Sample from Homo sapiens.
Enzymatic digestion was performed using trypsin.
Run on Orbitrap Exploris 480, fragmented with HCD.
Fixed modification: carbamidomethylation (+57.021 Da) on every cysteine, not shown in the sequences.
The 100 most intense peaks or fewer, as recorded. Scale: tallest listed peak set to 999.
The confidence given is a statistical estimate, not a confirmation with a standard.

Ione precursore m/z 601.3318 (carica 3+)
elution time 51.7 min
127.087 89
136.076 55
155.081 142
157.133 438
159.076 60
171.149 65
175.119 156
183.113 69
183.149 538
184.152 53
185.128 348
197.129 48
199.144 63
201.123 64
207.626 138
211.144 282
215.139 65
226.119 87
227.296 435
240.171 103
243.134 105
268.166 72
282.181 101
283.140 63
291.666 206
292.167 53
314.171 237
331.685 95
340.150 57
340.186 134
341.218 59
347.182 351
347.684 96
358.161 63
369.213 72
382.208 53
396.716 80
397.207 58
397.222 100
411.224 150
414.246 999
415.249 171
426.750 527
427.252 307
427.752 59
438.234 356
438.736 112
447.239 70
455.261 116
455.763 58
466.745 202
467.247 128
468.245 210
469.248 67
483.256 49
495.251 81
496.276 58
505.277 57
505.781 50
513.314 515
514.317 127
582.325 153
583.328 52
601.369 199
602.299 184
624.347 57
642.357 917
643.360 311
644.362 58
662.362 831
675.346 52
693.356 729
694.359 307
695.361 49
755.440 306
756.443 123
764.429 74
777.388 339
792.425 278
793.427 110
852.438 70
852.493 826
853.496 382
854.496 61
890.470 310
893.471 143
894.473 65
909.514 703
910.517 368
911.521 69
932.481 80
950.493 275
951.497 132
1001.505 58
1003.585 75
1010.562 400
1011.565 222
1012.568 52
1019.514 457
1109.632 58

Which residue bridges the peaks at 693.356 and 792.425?
The observed gap, 99.069, agrees with the residue mass of valine (V), 99.068.

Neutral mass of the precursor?
1800.974 Da [(m/z − 1.00728) × 3].

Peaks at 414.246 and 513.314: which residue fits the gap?
The step is 99.068; valine (V) has residue mass 99.068 and matches it.

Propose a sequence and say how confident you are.
PLAEGPQVTGPIEVPAAR
Chance of being right: 0.99

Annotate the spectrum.
175.12 [y(1)], 414.25 [y(4)], 207.63 [y(4)^2], 513.31 [y(5)], 642.36 [y(6)], 755.44 [y(7)], 852.49 [y(8)], 426.75 [y(8)^2], 909.51 [y(9)], 455.26 [y(9)^2], 1010.56 [y(10)], 1109.63 [y(11)], 211.14 [b(2)], 282.18 [b(3)], 411.22 [b(4)], 468.25 [b(5)], 693.36 [b(7)], 792.43 [b(8)], 893.47 [b(9)], 950.49 [b(10)], 397.22 [y(4)-17], 624.35 [y(6)-18], 675.35 [b(7)-18], 932.48 [b(10)-18], 183.15 [a(2)], 764.43 [a(8)], 127.09 [int. GP-28], 155.08 [int. GP], 157.13 [int. LA-28], 159.08 [int. TG], 183.11 [int. VT-18], 185.13 [int. LA], 197.13 [int. VP], 201.12 [int. VT], 215.14 [int. IE-28], 226.12 [int. PQ], 243.13 [int. IE], 268.17 [int. GPI], 283.14 [int. GPQ], 314.17 [int. LAE], 340.19 [int. PIE], 369.21 [int. TGPI], 382.21 [int. GPQV], 397.21 [int. GPIE], 483.26 [int. PQVTG], 184.15 [a(2) isotope], 415.25 [y(4) isotope], 427.25 [y(8)^2 isotope], 427.75 [y(8)^2 2nd isotope], 455.76 [y(9)^2 isotope], 469.25 [b(5) isotope], 514.32 [y(5) isotope], 643.36 [y(6) isotope], 644.36 [y(6) 2nd isotope], 694.36 [b(7) isotope], 695.36 [b(7) 2nd isotope], 756.44 [y(7) isotope], 793.43 [b(8) isotope], 853.50 [y(8) isotope], 854.50 [y(8) 2nd isotope], 894.47 [b(9) isotope], 910.52 [y(9) isotope], 911.52 [y(9) 2nd isotope], 951.50 [b(10) isotope], 1011.57 [y(10) isotope], 1012.57 [y(10) 2nd isotope]

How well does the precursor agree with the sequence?
The theoretical value, m/z 601.3317, yields a relative error of +0.1 ppm.

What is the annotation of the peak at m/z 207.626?
The identity of the m/z 207.626 peak is y(4)^2: the last 4 residues (PAAR), charge 2+.

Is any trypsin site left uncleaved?
Zero.

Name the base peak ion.
At m/z 414.246: y(4), corresponding to the last 4 residues (PAAR), charge 1+.